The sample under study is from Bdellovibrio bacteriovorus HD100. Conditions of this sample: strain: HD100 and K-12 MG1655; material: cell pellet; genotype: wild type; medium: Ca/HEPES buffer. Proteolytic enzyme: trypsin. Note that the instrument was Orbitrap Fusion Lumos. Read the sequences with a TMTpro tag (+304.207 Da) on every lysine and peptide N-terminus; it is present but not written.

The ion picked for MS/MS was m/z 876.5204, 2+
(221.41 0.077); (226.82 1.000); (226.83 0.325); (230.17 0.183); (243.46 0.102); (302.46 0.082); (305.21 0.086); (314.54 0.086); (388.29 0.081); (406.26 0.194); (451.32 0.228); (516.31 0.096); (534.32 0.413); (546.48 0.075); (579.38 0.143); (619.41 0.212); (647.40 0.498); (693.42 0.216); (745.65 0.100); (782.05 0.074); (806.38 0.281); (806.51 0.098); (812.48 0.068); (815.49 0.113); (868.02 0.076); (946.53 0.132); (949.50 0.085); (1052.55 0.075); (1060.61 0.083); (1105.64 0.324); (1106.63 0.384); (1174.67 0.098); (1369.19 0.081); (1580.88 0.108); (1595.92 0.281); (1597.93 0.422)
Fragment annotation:
y1 +K: 451.32
y2 +Q: 579.38
y3 +N: 693.42
y4 +L: 806.51
y7 +PAM: 1105.64
b1 +T: 406.26
b2 +Q: 534.32
b3 +L: 647.40
b5 +PA: 815.49
b6 +M: 946.53
b2-H2O: 516.31
a3: 619.41
whole tag: 305.21
y7 M+1: 1106.63
Ranked matches:
#1 TQLPAMLNQK (0.99)
Modified residues: only the fixed ones
Error: +0.1 ppm
Matched intensity: 45%
Backbone bonds with an ion: 8 of 9
Source protein: DUF4403 family protein (Bd2538, Q6MK73)
Species: Bdellovibrio bacteriovorus
Precursor neutral mass: 1751.026 Da